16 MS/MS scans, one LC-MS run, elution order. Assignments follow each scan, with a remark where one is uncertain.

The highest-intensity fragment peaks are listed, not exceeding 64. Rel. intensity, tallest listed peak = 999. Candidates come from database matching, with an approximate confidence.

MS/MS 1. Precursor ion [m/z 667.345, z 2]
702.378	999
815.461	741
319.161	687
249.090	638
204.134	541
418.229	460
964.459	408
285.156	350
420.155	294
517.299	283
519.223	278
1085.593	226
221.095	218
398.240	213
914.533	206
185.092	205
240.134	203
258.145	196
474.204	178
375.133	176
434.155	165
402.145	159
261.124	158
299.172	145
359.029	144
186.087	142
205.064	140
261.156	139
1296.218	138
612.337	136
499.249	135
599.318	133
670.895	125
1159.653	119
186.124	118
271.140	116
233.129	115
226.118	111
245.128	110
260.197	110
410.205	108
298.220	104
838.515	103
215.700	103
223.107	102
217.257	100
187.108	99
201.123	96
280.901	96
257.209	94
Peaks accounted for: y2 +GK (204.134), y3 +D (319.161), y4 +V (418.229), y5 +V (517.299), y7 +GQ (702.378), y8 +I (815.461), y9 +V (914.533), y11 +GN (1085.593), b2 +M(ox)T (249.090), b4 +GN (420.155), b5 +V (519.223), y2-H2O (186.124), y2-NH3 (187.108), b2-CH4SO (185.092), b4-H2O (402.145), a2 (221.095), internal GQ (186.087), internal GNV (271.140), internal GQV (285.156), internal IGQ (299.172), internal VIGQ (398.240)
Interpretation: M(ox)TGNVIGQVVDGK [99%]
Monoisotopic mass: 1332.6708 Da; Bond coverage: 8 of 12

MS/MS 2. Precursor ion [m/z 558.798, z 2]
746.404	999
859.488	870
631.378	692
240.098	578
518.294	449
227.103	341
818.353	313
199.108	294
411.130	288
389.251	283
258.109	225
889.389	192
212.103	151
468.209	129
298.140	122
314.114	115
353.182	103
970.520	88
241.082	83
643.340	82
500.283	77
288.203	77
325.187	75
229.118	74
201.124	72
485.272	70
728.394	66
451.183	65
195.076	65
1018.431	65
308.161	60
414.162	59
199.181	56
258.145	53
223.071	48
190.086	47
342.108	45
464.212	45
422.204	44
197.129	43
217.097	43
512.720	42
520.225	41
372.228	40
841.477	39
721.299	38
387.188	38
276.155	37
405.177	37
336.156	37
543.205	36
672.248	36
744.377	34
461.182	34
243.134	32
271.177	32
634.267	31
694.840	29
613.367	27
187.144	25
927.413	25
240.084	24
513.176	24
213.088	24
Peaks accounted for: y2 +LR (288.203), y3 +T (389.251), y4 +E (518.294), y5 +L (631.378), y6 +D (746.404), y7 +L (859.488), b2 +EQ (258.109), y2-NH3 (271.177), y3-NH3 (372.228), y4-H2O (500.283), y5-H2O (613.367), y6-H2O (728.394), y7-H2O (841.477), y8-NH3 (970.520), y8-H2O^2 (485.272), b2-H2O (240.098), b2-NH3 (241.082), b3-H2O (353.182), b4-H2O (468.209), internal LD-CO (201.124), internal LD (229.118), internal LE (243.134)
Interpretation: EQLDLETLR [99%]
Monoisotopic mass: 1115.5823 Da; Bond coverage: 6 of 8

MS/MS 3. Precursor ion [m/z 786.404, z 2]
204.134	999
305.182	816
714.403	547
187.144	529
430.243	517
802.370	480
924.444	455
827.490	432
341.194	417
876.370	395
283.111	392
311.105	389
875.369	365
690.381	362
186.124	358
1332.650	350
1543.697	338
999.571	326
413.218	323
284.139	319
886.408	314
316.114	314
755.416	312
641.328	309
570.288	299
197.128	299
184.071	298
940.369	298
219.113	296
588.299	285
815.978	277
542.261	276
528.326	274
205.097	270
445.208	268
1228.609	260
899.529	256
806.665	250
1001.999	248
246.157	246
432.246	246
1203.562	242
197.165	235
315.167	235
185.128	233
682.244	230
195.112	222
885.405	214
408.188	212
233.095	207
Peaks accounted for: y4 (528.326), y5 +W (714.403), y6 +L (827.490), y8 +TA (999.571), b4-H2O (408.188), a2 (197.128)
Interpretation: (pyro)-QINSM(ox)TALWQRPK [90%]
Monoisotopic mass: 1570.7926 Da; Bond coverage: 4 of 12

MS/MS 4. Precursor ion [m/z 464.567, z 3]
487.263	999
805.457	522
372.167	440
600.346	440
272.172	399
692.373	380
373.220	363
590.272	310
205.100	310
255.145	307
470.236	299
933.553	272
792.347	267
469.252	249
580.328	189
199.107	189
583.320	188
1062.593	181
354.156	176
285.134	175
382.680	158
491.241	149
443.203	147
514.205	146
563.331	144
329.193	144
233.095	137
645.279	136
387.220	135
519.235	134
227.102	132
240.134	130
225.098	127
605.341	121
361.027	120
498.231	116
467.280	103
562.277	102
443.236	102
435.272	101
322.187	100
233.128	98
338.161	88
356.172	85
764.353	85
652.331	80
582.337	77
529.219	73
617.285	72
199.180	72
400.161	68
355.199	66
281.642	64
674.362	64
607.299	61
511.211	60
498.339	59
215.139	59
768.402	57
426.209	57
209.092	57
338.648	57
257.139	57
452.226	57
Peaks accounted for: y5 (652.331), b2 +HF (285.134), b4 +ND (514.205), a2 (257.139)
Interpretation: HFNDLILDNYK [75%]

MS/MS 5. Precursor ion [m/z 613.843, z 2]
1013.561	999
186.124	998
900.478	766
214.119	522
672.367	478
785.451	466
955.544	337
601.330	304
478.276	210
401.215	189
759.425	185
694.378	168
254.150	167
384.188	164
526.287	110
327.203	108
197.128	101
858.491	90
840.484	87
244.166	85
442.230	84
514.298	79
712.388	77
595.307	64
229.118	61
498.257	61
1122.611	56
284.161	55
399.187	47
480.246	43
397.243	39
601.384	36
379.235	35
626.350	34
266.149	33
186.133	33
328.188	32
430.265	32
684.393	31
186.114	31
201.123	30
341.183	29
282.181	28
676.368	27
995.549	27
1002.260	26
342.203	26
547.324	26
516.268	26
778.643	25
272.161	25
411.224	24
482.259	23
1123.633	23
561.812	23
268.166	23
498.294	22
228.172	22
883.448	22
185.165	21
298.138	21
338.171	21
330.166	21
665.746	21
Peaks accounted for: y3 +PER (401.215), y4 +L (514.298), y5 +S (601.330), y6 +A (672.367), y7 +L (785.451), y8 +D (900.478), y9 +I (1013.561), b2 +NV (214.119), b3 +I (327.203), b4 +D (442.230), b6 +LA (626.350), y3-NH3 (384.188), y8-NH3 (883.448), y9-H2O (995.549), a2 (186.124), internal SL (201.123), internal ID (229.118), internal LAS-H2O (254.150), internal LAS (272.161), internal VID (328.188), internal IDL (342.203)
Interpretation: NVIDLASLPER [99%]
Monoisotopic mass: 1225.6667 Da; Bond coverage: 7 of 10

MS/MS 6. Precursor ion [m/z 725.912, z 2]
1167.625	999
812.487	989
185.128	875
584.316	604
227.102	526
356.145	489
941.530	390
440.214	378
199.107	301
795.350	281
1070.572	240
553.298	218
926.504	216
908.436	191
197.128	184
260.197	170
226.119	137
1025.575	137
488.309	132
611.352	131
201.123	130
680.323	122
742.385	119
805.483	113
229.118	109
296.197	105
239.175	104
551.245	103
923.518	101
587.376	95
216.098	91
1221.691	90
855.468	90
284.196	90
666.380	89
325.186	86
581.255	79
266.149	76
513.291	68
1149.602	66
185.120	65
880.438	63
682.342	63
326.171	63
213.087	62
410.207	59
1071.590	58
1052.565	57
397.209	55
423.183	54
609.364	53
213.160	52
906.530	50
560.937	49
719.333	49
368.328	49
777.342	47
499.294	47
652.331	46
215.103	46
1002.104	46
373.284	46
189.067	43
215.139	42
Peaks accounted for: y2 +IK (260.197), y3 +I (373.284), y4 +D (488.309), y5 +V (587.376), y7 +PQ (812.487), y8 +E (941.530), y9 +E (1070.572), y10 +P (1167.625), y10^2 (584.316), b2 +LA (185.128), b3 +V (284.196), y8-H2O (923.518), y9-H2O (1052.565), internal VP (197.128), internal PE-CO (199.107), internal DI-CO (201.123), internal VD (215.103), internal PQ (226.119), internal PE (227.102), internal DI (229.118), internal PQV (325.186), internal VPE (326.171), internal PEE (356.145), internal AVPE (397.209), internal PQVD (440.214), internal PQVDI (553.298), internal PEEPQ (581.255), internal PQVDII (666.380), internal PEEPQV (680.323)
Interpretation: LAVPEEPQVDIIK [99%]
Monoisotopic mass: 1449.8079 Da; Bond coverage: 9 of 12

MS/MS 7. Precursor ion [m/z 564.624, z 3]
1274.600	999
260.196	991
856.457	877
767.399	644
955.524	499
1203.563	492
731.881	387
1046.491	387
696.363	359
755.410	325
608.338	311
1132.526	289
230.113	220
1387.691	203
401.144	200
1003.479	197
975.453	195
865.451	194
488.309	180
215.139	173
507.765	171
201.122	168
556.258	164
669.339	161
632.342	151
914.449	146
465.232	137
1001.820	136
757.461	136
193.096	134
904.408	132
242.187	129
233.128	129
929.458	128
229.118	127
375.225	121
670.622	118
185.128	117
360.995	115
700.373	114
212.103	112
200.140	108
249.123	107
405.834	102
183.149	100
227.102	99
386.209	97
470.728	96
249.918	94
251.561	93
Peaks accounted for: y2 +LK (260.196), y3 +D (375.225), y4 +L (488.309), y11^2 (696.363), y12^2 +A (731.881), y13^2 +A (767.399), b3 +SAA (230.113), y2-H2O (242.187), b3-H2O (212.103)
Interpretation: SAAAELNREFDLDLK [90%]
Monoisotopic mass: 1690.8526 Da; Bond coverage: 6 of 14

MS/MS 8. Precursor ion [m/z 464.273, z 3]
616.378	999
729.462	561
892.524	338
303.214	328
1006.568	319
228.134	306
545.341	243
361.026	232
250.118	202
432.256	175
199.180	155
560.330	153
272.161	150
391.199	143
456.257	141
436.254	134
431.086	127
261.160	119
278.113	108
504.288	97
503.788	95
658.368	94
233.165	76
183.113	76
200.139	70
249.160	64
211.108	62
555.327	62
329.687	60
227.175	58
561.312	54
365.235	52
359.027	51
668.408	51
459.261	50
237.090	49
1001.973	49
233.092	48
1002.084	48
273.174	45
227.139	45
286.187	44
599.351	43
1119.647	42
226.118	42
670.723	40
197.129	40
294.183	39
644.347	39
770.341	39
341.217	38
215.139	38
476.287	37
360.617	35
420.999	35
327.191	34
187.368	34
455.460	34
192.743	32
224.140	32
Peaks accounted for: y2 +KR (303.214), y3 +E (432.256), y4 +L (545.341), y4^2 (273.174), y5 +A (616.378), y6 +L (729.462), y6^2 (365.235), y7 +Y (892.524), y8 +N (1006.568), y8^2 (503.788), y9 +L (1119.647), y9^2 (560.330), b3 +TGL (272.161), y2-NH3 (286.187), y5-NH3 (599.351), b6-H2O (644.347), internal LL-CO (199.180), internal LN-CO (200.139), internal LL (227.175), internal LN (228.134), internal NY-CO (250.118), internal NY (278.113), internal LLN (341.217), internal LNY (391.199), y8^2+i (504.288)
Interpretation: TGLLNYLALEKR [99%]
Monoisotopic mass: 1389.7980 Da; Bond coverage: 8 of 11

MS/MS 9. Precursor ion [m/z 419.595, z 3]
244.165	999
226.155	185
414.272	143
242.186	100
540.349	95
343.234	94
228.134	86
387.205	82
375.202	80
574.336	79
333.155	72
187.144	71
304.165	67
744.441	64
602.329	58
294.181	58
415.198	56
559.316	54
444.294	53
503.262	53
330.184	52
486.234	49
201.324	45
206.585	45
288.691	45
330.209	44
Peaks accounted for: y2 +PK (244.165), y3 +V (343.234), y4 +A (414.272), b5 (540.349), b7 +FG (744.441), y2-H2O (226.155), internal GVA (228.134), internal LK (242.186), internal FGV (304.165), internal QFG (333.155), internal FGVA (375.202)
Interpretation: GILKQFGVAVPK [90%]
Monoisotopic mass: 1255.7652 Da; Bond coverage: 5 of 11

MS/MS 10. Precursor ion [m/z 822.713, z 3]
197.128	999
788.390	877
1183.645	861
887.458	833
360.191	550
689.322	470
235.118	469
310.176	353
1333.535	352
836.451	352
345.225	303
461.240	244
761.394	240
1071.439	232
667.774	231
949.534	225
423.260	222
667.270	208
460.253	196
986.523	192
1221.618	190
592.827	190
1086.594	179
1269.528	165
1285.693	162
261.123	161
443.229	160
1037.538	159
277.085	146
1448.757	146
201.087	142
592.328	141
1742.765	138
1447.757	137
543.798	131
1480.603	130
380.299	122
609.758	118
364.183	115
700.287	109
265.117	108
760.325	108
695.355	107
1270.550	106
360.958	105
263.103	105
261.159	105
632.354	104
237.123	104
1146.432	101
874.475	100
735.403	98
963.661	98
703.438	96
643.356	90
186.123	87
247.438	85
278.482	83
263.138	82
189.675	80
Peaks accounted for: y3 +LGR (345.225), y4 +D (460.253), y6 +ND (689.322), y7 +V (788.390), y8 +V (887.458), y9 +V (986.523), b2 +AE (201.087), b10 (1071.439), b11^2 +F (609.758), b12 +D (1333.535), b12^2 (667.270), b13 +F (1480.603), y4-NH3 (443.229), internal DFVV (461.240), b12^2+i (667.774)
Interpretation: AEM(ox)ELSHAGEFDFVVVNDDLGR [90%]
Monoisotopic mass: 2465.1169 Da; Bond coverage: 10 of 21

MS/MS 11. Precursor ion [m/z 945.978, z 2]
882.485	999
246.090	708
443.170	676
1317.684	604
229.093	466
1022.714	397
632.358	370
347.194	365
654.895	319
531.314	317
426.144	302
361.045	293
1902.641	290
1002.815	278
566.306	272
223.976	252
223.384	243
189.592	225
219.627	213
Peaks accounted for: y3 +AEK (347.194), y5 +AI (531.314), y6 +T (632.358), y13 (1317.684), b2 +MN (246.090), b4-H2O (443.170), internal NN (229.093)
Interpretation: MNNTIAESVDLATAIAEK [90%]
Monoisotopic mass: 1889.9404 Da; Bond coverage: 5 of 17

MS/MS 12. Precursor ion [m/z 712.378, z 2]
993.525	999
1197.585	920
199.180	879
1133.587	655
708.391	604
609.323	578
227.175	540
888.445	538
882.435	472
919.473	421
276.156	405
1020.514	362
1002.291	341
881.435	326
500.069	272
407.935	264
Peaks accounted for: y2 +EK (276.156), y5 +SFV (609.323), y6 +V (708.391), y9 +GDI (993.525), y11 +GM(ox) (1197.585), b2 +IL (227.175), y8-NH3 (919.473), y11-CH4SO (1133.587), a2 (199.180)
Interpretation: ILGM(ox)GDIVSFVEK [90%]
Monoisotopic mass: 1422.7429 Da; Bond coverage: 5 of 12

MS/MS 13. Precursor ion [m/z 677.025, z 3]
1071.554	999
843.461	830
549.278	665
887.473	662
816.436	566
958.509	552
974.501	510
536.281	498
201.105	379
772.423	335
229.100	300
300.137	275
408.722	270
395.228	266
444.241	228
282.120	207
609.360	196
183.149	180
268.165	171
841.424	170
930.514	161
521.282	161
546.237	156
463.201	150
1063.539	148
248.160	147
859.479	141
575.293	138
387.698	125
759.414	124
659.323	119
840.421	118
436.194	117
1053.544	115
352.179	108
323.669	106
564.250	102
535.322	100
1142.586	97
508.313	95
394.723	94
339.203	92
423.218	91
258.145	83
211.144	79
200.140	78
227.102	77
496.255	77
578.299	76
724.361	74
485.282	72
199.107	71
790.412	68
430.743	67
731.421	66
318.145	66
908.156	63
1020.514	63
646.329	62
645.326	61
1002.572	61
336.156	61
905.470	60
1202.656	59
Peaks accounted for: y2 +TK (248.160), y3 +F (395.228), y4 +L (508.313), y5 +T (609.360), y6 +Y (772.423), y7 +A (843.461), y8 +M (974.501), y9 +P (1071.554), y9^2 (536.281), y10 +A (1142.586), b3 +SGH (282.120), b5 +PG (436.194), b6 +L (549.278), b7 +P (646.329), b7^2 (323.669), b8 +L (759.414), b9 +G (816.436), b9^2 (408.722), b10 +A (887.473), b10^2 (444.241), b11 +A (958.509), y9-H2O (1053.544), a6 (521.282), a8 (731.421), a10 (859.479), a11 (930.514), internal LP-CO (183.149), internal PM-CO (201.105), internal LP (211.144), internal PM (229.100), internal PGL (268.165), internal APM (300.137), internal AYT-H2O (318.145), internal AYT (336.156), internal PLGA (339.203), internal PMAY (463.201), internal PGLPLG (535.322), internal PMAYT (564.250)
Interpretation: SGHPGLPLGAAPMAYTLFTK [99%]
Monoisotopic mass: 2028.0503 Da; Bond coverage: 15 of 19

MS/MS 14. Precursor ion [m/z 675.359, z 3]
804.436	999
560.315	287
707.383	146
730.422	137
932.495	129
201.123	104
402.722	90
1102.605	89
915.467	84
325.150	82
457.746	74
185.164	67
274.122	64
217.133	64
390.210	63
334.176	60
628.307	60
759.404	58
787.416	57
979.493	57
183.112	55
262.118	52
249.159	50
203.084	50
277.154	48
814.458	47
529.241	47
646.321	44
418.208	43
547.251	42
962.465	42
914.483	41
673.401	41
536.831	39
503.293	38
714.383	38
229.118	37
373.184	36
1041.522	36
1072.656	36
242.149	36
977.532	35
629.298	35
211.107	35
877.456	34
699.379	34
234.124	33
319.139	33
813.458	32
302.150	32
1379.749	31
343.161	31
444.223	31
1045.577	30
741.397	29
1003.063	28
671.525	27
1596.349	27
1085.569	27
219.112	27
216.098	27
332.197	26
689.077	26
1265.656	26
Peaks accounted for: y3 +SQR (390.210), y4 +L (503.293), y5 +G (560.315), y6 +F (707.383), y7 +P (804.436), y7^2 (402.722), y8 +Q (932.495), y9 +I (1045.577), y10 +G (1102.605), y11 +Y (1265.656), b2 +EV (229.118), b3 +N (343.161), b5 +FG (547.251), b6 +V (646.321), b7 +L (759.404), b9 +YG (979.493), y3-NH3 (373.184), y7-NH3 (787.416), y8-H2O (914.483), y8-NH3 (915.467), y8-H2O^2 (457.746), y10-NH3 (1085.569), b2-H2O (211.107), b3-H2O (325.150), b5-H2O (529.241), b6-H2O (628.307), b6-NH3 (629.298), b7-H2O (741.397), b9-NH3 (962.465), a2 (201.123), internal SQ (216.098), internal NF-CO (234.124), internal IQ (242.149), internal LY-CO (249.159), internal NF (262.118), internal LY (277.154), internal PFG (302.150), internal NFG (319.139), internal LYG (334.176), internal VNFG (418.208)
Interpretation: EVNFGVLYGIQPFGLSQR [99%]
Monoisotopic mass: 2023.0527 Da; Bond coverage: 13 of 17

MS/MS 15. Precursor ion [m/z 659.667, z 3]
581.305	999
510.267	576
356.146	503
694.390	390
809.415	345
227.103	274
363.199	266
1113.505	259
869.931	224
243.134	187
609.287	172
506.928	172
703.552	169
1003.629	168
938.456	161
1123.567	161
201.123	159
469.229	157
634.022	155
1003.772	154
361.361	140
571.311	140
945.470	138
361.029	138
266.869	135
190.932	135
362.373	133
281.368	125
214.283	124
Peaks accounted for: y3 +TSR (363.199), y4 +F (510.267), y5 +A (581.305), y6 +L (694.390), y7 +D (809.415), y8 +E (938.456), internal PEE (356.146), internal LPEE (469.229)
Interpretation: GLPEEISALEEDLAFTSR [90%]
Monoisotopic mass: 1975.9739 Da; Bond coverage: 6 of 17

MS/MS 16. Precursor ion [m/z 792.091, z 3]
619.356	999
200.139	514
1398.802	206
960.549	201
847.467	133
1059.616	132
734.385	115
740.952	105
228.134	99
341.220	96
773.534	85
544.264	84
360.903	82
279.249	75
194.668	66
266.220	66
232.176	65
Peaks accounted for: y5 (619.356), y6 +D (734.385), y7 +I (847.467), y8 +L (960.549), y9 +V (1059.616), y12 +PEL (1398.802), b2 +NL (228.134), b3 +I (341.220), a2 (200.139)
Interpretation: NLIGFFHM(ox)PELVLIDPAYLR [90%]
Monoisotopic mass: 2373.2555 Da; Bond coverage: 8 of 19

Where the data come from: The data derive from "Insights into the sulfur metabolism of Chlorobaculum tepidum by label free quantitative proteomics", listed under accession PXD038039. Sample from Chlorobaculum tepidum TLS. The peptides come from proteins digested with trypsin. Peptides were fragmented with HCD.